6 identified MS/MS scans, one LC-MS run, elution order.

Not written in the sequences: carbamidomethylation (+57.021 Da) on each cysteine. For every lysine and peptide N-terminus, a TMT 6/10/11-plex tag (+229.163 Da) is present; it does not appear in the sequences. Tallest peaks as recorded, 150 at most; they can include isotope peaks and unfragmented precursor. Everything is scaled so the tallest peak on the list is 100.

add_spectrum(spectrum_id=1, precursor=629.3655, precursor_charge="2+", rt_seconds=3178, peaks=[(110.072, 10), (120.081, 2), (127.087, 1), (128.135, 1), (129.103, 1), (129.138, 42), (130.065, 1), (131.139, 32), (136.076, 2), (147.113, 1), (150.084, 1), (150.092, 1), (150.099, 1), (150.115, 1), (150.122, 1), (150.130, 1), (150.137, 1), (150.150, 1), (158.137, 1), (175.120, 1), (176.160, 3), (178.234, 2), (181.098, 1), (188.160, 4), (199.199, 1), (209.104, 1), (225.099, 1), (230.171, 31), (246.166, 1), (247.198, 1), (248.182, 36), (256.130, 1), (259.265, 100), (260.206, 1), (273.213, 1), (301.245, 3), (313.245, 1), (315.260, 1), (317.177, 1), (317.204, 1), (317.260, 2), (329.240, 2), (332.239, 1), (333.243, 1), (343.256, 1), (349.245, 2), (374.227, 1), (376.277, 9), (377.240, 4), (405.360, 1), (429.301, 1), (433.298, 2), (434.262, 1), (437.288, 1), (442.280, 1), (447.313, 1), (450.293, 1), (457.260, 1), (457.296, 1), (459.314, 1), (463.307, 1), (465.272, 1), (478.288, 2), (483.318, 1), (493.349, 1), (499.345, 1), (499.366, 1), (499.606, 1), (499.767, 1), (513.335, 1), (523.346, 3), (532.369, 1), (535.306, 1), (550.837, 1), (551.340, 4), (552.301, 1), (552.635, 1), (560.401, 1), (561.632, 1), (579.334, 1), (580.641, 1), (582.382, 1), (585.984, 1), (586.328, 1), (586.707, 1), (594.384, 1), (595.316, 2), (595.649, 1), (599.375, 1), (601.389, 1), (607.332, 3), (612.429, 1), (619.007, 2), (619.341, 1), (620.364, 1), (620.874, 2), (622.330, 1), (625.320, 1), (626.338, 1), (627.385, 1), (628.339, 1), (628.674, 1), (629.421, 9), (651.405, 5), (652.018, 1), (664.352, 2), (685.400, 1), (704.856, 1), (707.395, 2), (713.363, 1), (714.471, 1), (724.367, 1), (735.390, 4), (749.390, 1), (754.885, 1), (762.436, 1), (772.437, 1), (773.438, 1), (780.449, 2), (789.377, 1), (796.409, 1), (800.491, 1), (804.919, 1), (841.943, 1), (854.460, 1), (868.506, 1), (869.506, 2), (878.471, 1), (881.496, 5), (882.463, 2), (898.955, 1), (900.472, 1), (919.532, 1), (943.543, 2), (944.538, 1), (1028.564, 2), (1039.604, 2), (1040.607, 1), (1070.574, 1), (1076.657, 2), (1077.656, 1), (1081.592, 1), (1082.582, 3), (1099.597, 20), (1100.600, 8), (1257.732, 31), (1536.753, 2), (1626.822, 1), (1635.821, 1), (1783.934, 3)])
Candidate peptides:
#1 FTEGAFK (90%)
PTMs: only the fixed ones
Precursor mass error: -0.5 ppm
Matched intensity: 39%
Bonds covered: 6 of 6
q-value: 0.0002
Order taken from the database: none
Fragment assignments:
| m/z | ion |
|---|---|
| 120.081 | F immonium |
| 128.135 | tag reporter |
| 129.138 | tag reporter |
| 131.139 | tag reporter |
| 230.171 | tag ion |
| 349.245 | a(1) |
| 376.277 | y(1) |
| 377.240 | b(1) |
| 450.293 | a(2) |
| 478.288 | b(2) |
| 523.346 | y(2) |
| 579.334 | a(3) |
| 594.384 | y(3) |
| 607.332 | b(3) |
| 620.364 | precursor-H2O++ |
| 651.405 | y(4) |
| 664.352 | b(4) |
| 707.395 | a(5) |
| 735.390 | b(5) |
| 762.436 | y(5)-H2O |
| 780.449 | y(5) |
| 854.460 | a(6) |
| 881.496 | y(6) |
| 882.463 | b(6) |
| 1257.732 | precursor |

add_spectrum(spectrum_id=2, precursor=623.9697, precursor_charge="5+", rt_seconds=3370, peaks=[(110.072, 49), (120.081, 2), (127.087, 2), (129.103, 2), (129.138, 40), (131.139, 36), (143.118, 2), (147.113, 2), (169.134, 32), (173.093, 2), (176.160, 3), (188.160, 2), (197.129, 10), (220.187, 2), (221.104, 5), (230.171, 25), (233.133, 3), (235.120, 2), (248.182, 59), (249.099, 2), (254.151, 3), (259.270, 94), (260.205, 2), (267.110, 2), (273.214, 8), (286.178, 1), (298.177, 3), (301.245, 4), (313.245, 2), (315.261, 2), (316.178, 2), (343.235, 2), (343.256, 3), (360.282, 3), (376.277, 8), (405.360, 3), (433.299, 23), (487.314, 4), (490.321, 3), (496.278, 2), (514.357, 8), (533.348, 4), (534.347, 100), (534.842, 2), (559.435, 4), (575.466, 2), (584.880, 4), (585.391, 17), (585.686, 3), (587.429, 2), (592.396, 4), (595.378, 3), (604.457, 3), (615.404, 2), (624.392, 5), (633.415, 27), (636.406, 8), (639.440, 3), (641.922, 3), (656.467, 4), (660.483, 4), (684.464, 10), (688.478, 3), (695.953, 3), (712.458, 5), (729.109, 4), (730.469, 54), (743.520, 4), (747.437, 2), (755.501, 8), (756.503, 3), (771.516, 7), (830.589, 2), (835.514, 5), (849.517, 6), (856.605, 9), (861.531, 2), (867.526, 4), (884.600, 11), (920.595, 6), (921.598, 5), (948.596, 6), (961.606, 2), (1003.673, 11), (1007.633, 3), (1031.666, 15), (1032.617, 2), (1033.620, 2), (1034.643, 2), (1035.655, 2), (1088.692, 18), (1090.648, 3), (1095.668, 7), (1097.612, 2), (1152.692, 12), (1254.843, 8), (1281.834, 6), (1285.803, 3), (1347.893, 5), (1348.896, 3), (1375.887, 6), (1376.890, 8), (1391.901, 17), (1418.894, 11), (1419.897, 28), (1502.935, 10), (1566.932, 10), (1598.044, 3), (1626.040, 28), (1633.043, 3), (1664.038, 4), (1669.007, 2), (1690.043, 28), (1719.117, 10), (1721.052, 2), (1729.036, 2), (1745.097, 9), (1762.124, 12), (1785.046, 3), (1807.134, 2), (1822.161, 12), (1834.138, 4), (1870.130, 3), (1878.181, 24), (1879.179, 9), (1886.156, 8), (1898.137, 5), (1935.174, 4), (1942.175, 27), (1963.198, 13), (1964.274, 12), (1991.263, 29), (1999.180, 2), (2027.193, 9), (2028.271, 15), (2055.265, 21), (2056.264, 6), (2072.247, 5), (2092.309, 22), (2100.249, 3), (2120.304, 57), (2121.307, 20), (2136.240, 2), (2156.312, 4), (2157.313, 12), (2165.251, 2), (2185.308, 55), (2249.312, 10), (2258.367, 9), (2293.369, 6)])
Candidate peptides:
#1 KTM(ox)LFGPM(ox)KPVGLEHPVTGK (99%)
PTMs: oxidation on M3 and oxidation on M8
Precursor mass error: +0.4 ppm
Matched intensity: 38%
Bonds covered: 12 of 19
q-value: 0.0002
Order taken from the database: P7-E14
Fragment assignments:
| m/z | ion |
|---|---|
| 110.072 | H immonium |
| 120.081 | F immonium |
| 129.138 | tag reporter |
| 131.139 | tag reporter |
| 230.171 | tag ion |
| 254.151 | PVG internal |
| 298.177 | PVT internal |
| 376.277 | y(1) |
| 433.299 | y(2) |
| 496.278 | PVGLE internal |
| 534.347 | y(3) |
| 559.435 | a(1) |
| 587.429 | b(1) |
| 615.404 | y(4)-H2O |
| 633.415 | y(4) |
| 660.483 | a(2) |
| 688.478 | b(2) |
| 712.458 | y(5)-H2O |
| 730.469 | y(5) |
| 771.516 | b(3)-CH4SO |
| 835.514 | b(3) |
| 849.517 | y(6)-H2O |
| 867.526 | y(6) |
| 884.600 | b(4)-CH4SO |
| 948.596 | b(4) |
| 1031.666 | b(5)-CH4SO |
| 1088.692 | b(6)-CH4SO |
| 1095.668 | b(5) |
| 1152.692 | b(6) |
| 1690.043 | b(9)-CH4SO |
| 1886.156 | b(11)-CH4SO |
| 2056.264 | b(13)-CH4SO |
| 2185.308 | b(14)-CH4SO |
| 2249.312 | b(14) |

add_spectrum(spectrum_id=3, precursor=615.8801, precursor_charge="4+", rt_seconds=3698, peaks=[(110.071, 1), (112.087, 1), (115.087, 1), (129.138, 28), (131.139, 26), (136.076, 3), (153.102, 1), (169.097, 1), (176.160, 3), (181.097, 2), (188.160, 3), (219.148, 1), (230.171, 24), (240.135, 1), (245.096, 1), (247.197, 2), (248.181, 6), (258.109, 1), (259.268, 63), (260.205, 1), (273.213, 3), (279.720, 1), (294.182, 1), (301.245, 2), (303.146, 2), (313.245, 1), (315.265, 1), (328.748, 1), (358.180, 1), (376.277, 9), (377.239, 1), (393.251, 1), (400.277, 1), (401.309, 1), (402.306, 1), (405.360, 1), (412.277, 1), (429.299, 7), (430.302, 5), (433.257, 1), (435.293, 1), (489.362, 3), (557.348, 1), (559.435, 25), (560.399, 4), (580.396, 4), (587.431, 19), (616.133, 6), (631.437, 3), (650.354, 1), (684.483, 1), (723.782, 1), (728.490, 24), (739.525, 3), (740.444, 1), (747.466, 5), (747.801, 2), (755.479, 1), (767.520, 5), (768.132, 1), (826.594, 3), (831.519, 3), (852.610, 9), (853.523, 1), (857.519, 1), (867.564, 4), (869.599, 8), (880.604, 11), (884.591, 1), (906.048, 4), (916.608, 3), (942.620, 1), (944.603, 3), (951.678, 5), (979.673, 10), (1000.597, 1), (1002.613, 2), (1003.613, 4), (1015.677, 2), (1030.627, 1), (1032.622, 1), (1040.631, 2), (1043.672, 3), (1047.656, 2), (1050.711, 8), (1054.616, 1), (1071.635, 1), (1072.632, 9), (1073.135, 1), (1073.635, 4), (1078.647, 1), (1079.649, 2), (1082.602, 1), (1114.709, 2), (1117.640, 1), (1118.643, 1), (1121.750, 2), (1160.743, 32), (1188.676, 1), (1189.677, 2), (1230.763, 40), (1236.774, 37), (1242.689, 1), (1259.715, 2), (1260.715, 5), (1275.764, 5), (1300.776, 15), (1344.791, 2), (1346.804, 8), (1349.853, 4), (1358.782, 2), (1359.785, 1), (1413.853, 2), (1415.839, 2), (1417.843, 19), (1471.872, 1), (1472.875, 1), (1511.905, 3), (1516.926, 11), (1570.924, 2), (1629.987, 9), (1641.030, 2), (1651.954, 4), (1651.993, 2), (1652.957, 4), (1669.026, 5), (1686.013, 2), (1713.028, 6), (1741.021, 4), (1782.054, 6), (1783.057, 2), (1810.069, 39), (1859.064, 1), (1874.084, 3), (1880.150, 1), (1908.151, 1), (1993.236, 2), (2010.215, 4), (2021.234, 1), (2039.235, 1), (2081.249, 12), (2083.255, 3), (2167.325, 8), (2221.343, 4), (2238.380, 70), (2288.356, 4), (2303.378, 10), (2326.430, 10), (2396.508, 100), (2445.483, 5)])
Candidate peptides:
#1 KPM(ox)LVAADIYRPAAIK (99%)
PTMs: oxidation on M3
Precursor mass error: +0.3 ppm
Matched intensity: 44%
Bonds covered: 15 of 15
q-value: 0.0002
Order taken from the database: none
Fragment assignments:
| m/z | ion |
|---|---|
| 112.087 | R-NH3 immonium |
| 129.138 | tag reporter |
| 131.139 | tag reporter |
| 136.076 | Y immonium |
| 230.171 | tag ion |
| 240.135 | PAA internal |
| 258.109 | AAD internal |
| 358.180 | PM(ox)L internal |
| 376.277 | y(1) |
| 433.257 | IYR internal |
| 489.362 | y(2) |
| 559.435 | a(1) |
| 560.399 | y(3) |
| 587.431 | b(1) |
| 631.437 | y(4) |
| 684.483 | b(2) |
| 728.490 | y(5) |
| 767.520 | b(3)-CH4SO |
| 831.519 | b(3) |
| 867.564 | y(6)-NH3 |
| 880.604 | b(4)-CH4SO |
| 884.591 | y(6) |
| 916.608 | a(4) |
| 944.603 | b(4) |
| 979.673 | b(5)-CH4SO |
| 1015.677 | a(5) |
| 1030.627 | y(7)-NH3 |
| 1043.672 | b(5) |
| 1047.656 | y(7) |
| 1050.711 | b(6)-CH4SO |
| 1114.709 | b(6) |
| 1121.750 | b(7)-CH4SO |
| 1160.743 | y(8) |
| 1230.763 | precursor++ |
| 1236.774 | b(8)-CH4SO |
| 1275.764 | y(9) |
| 1300.776 | b(8) |
| 1346.804 | y(10) |
| 1349.853 | b(9)-CH4SO |
| 1413.853 | b(9) |
| 1417.843 | y(11) |
| 1629.987 | y(13) |
| 1669.026 | b(11)-CH4SO |
| 1713.028 | y(14)-CH4SO |
| 1874.084 | y(15) |
| 1908.151 | b(14)-CH4SO |
| 2021.234 | b(15)-CH4SO |

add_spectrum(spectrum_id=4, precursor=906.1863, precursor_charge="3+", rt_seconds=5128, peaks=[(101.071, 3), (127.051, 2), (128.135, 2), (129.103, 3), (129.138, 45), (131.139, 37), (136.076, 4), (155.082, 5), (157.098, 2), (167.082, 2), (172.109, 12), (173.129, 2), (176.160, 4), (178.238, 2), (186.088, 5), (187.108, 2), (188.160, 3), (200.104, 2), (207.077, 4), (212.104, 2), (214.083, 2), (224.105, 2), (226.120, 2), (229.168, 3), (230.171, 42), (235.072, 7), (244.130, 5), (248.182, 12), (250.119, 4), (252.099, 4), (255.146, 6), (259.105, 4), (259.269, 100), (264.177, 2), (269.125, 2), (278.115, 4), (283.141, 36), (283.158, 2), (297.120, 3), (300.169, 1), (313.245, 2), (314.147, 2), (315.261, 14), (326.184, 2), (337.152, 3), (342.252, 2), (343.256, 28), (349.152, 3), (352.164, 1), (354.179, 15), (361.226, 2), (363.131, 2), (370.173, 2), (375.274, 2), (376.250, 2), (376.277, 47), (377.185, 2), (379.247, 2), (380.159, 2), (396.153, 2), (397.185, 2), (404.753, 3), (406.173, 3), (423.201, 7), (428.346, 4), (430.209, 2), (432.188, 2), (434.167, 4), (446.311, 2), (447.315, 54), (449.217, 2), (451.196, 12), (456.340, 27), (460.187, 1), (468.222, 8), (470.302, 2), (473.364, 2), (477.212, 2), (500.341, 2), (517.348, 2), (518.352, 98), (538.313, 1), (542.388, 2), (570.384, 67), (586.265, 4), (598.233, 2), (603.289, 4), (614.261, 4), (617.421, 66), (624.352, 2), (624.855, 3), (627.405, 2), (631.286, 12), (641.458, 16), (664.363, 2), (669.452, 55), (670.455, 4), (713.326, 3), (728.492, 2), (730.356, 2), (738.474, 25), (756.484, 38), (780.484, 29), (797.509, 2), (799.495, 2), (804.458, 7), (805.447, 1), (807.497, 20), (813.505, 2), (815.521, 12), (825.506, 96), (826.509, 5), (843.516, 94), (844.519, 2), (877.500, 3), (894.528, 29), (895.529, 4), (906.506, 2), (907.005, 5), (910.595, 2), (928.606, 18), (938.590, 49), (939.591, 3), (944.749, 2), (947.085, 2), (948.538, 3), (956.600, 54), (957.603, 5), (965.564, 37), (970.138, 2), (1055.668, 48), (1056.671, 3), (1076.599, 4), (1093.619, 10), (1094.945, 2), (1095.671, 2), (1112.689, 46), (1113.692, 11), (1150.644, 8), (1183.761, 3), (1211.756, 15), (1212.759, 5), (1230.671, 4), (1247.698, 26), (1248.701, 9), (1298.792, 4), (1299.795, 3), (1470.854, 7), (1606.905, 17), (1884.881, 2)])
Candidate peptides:
#1 IINVSSIVGVSGNPGQANYVAAK (99%)
PTMs: only the fixed ones
Precursor mass error: +1.7 ppm
Matched intensity: 82%
Bonds covered: 21 of 22
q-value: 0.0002
Order taken from the database: G12-N13
Fragment assignments:
| m/z | ion |
|---|---|
| 101.071 | Q immonium |
| 128.135 | tag reporter |
| 129.103 | VG-CO internal |
| 129.138 | tag reporter |
| 131.139 | tag reporter |
| 136.076 | Y immonium |
| 155.082 | PG internal |
| 157.098 | VG internal |
| 172.109 | QA-CO internal |
| 186.088 | GQ internal |
| 187.108 | VS internal |
| 200.104 | QA internal |
| 212.104 | NP internal |
| 226.120 | GVS-H2O internal |
| 230.171 | tag ion |
| 244.130 | GVS internal |
| 250.119 | NY-CO internal |
| 259.105 | SGN internal |
| 269.125 | GNP internal |
| 278.115 | NY internal |
| 283.141 | PGQ internal |
| 314.147 | QAN internal |
| 315.261 | a(1) |
| 343.256 | b(1) |
| 349.152 | ANY internal |
| 354.179 | PGQA internal |
| 376.277 | y(1) |
| 377.185 | NYV internal |
| 397.185 | NPGQ internal |
| 428.346 | a(2) |
| 447.315 | y(2) |
| 456.340 | b(2) |
| 468.222 | PGQAN internal |
| 477.212 | QANY internal |
| 500.341 | y(3)-H2O |
| 518.352 | y(3) |
| 542.388 | a(3) |
| 570.384 | b(3) |
| 617.421 | y(4) |
| 624.352 | y(10)++ |
| 631.286 | PGQANY internal |
| 641.458 | a(4) |
| 669.452 | b(4) |
| 670.455 | b(4) M+1 |
| 728.492 | a(5) |
| 738.474 | b(5)-H2O |
| 756.484 | b(5) |
| 780.484 | y(5) |
| 815.521 | a(6) |
| 825.506 | b(6)-H2O |
| 826.509 | b(6)-H2O M+1 |
| 843.516 | b(6) |
| 844.519 | b(6) M+1 |
| 877.500 | y(6)-NH3 |
| 894.528 | y(6) |
| 895.529 | y(6) M+1 |
| 928.606 | a(7) |
| 938.590 | b(7)-H2O |
| 939.591 | b(7)-H2O M+1 |
| 948.538 | y(7)-NH3 |
| 956.600 | b(7) |
| 957.603 | b(7) M+1 |
| 965.564 | y(7) |
| 1055.668 | b(8) |
| 1056.671 | b(8) M+1 |
| 1076.599 | y(8)-NH3 |
| 1093.619 | y(8) |
| 1095.671 | b(9)-NH3 |
| 1112.689 | b(9) |
| 1113.692 | b(9) M+1 |
| 1150.644 | y(9) |
| 1183.761 | a(10) |
| 1211.756 | b(10) |
| 1212.759 | b(10) M+1 |
| 1230.671 | y(10)-NH3 |
| 1247.698 | y(10) |
| 1248.701 | y(10) M+1 |
| 1298.792 | b(11) |
| 1299.795 | b(11) M+1 |
| 1606.905 | b(15)-NH3 |

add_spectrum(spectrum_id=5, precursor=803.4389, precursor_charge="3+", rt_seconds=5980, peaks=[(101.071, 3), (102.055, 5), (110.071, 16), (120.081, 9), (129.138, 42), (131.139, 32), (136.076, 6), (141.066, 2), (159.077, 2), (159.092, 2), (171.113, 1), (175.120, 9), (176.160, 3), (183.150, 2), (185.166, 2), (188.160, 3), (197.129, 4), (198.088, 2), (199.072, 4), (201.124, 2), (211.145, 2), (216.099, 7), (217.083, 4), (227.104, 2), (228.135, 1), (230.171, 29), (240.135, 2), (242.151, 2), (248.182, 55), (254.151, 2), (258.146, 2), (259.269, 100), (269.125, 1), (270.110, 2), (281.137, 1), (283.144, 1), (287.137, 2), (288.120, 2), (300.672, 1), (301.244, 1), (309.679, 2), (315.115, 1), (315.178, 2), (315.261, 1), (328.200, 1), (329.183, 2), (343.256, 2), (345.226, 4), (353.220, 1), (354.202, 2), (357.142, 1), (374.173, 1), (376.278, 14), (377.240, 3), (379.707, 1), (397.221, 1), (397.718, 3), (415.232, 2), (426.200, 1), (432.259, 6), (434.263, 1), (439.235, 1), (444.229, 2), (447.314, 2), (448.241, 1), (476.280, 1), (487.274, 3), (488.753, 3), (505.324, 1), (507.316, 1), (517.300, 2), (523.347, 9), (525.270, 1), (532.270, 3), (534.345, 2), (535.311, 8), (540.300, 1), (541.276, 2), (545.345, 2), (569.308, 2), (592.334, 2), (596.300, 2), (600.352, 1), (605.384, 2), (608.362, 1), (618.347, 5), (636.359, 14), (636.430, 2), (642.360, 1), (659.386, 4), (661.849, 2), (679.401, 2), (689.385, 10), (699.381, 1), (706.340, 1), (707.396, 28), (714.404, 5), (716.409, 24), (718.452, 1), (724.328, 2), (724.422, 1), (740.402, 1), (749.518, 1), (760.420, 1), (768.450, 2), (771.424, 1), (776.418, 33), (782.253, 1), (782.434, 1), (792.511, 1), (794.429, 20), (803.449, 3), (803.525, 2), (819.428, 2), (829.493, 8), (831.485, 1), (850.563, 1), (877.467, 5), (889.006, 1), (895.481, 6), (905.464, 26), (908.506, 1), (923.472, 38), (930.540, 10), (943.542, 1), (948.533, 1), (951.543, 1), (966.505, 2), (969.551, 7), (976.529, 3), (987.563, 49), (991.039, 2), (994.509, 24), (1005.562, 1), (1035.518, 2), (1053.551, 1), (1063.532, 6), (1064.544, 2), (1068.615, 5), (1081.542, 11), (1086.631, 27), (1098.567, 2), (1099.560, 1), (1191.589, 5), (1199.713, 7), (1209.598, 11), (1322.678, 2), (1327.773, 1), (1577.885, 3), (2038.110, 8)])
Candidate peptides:
#1 FGTTASEASQLVGTLGNISGIR (99%)
PTMs: only the fixed ones
Precursor mass error: +1.6 ppm
Matched intensity: 63%
Bonds covered: 20 of 21
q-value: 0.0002
Order taken from the database: G20-I21
Fragment assignments:
| m/z | ion |
|---|---|
| 101.071 | Q immonium |
| 102.055 | E immonium |
| 120.081 | F immonium |
| 129.138 | tag reporter |
| 131.139 | tag reporter |
| 141.066 | GT-H2O internal |
| 159.077 | GT internal |
| 171.113 | LG internal |
| 175.120 | y(1) |
| 198.088 | SQ-H2O internal |
| 199.072 | SE-H2O internal |
| 201.124 | IS internal |
| 216.099 | SQ internal |
| 217.083 | SE internal |
| 228.135 | NI internal |
| 230.171 | tag ion |
| 240.135 | VGT-H2O internal |
| 242.151 | QL internal |
| 258.146 | VGT internal |
| 269.125 | ASQ-H2O internal |
| 270.110 | ASE-H2O internal |
| 287.137 | ASQ internal |
| 288.120 | ASE internal |
| 328.200 | y(3)-NH3 |
| 329.183 | SQL internal |
| 345.226 | y(3) |
| 377.240 | b(1) |
| 415.232 | y(4)-NH3 |
| 432.259 | y(4) |
| 434.263 | b(2) |
| 507.316 | a(3) |
| 517.300 | b(3)-H2O |
| 535.311 | b(3) |
| 545.345 | y(5) |
| 608.362 | a(4) |
| 618.347 | b(4)-H2O |
| 636.359 | b(4) |
| 642.360 | y(6)-NH3 |
| 659.386 | y(6) |
| 679.401 | a(5) |
| 689.385 | b(5)-H2O |
| 699.381 | y(7)-NH3 |
| 707.396 | b(5) |
| 716.409 | y(7) |
| 776.418 | b(6)-H2O |
| 794.429 | b(6) |
| 829.493 | y(8) |
| 895.481 | a(7) |
| 905.464 | b(7)-H2O |
| 923.472 | b(7) |
| 930.540 | y(9) |
| 969.551 | y(10)-H2O |
| 987.563 | y(10) |
| 994.509 | b(8) |
| 1053.551 | a(9) |
| 1063.532 | b(9)-H2O |
| 1064.544 | b(9)-H2O M+1 |
| 1068.615 | y(11)-H2O |
| 1081.542 | b(9) |
| 1086.631 | y(11) |
| 1191.589 | b(10)-H2O |
| 1199.713 | y(12) |
| 1209.598 | b(10) |
| 1322.678 | b(11) |
| 1327.773 | y(13) |

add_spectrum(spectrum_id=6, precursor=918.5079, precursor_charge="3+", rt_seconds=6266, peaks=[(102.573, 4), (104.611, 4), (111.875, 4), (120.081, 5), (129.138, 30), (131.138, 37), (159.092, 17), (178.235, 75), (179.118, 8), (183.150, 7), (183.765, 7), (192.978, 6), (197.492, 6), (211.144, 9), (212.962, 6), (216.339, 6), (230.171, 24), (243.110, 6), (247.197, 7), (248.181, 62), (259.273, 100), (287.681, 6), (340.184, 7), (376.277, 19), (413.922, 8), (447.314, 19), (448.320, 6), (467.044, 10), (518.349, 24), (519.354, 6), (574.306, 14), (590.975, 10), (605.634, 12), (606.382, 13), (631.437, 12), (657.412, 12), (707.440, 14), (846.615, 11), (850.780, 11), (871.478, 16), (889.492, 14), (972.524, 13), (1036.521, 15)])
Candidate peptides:
#1 EQSITTM(ox)WLTSPLFNQLAAK (90%)
PTMs: oxidation on M7
Precursor mass error: +5.2 ppm
Matched intensity: 39%
Bonds covered: 7 of 19
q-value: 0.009
Order taken from the database: E1-S3, I4-T6, W8-Q16
Fragment assignments:
| m/z | ion |
|---|---|
| 120.081 | F immonium |
| 129.138 | tag reporter |
| 131.138 | tag reporter |
| 159.092 | W immonium |
| 230.171 | tag ion |
| 376.277 | y(1) |
| 447.314 | y(2) |
| 448.320 | y(2) M+1 |
| 518.349 | y(3) |
| 519.354 | y(3) M+1 |
| 574.306 | b(3) |
| 631.437 | y(4) |
| 871.478 | b(6)-H2O |
| 889.492 | b(6) |
| 972.524 | b(7)-CH4SO |
| 1036.521 | b(7) |

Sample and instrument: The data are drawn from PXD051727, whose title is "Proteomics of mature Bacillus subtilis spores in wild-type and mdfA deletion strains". The sample was prepared from Bacillus subtilis PY79. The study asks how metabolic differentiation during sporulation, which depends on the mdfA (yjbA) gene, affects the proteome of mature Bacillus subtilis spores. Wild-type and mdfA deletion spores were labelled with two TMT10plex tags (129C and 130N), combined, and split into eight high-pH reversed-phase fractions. Experimental condition: strain: PY79; material: mature spores; extract: high pH reversed-phase peptide fraction; fraction: 8. Digestion enzyme: trypsin. Acquired on Orbitrap Fusion.